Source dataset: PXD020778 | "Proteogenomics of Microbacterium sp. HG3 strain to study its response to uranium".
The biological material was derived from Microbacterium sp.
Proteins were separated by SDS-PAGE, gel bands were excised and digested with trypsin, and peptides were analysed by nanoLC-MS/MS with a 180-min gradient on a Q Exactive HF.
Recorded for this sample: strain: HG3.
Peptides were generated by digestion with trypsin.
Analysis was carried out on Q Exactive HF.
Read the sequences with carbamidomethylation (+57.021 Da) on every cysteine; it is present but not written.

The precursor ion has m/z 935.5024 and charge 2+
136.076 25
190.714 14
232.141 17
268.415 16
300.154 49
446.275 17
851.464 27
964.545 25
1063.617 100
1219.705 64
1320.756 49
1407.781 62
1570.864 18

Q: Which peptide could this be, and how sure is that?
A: ADLYSTGVVLYELLTGR
Confidence: 99%
Alternative assignments: none close

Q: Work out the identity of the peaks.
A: 1063.617 (y9), 1219.705 (y11), 1407.781 (y13), 300.154 (b3), 1320.756 (y12), 851.464 (y7), 964.545 (y8), 136.076 (Y immonium), 1570.864 (y14), 232.141 (y2), 446.275 (y4)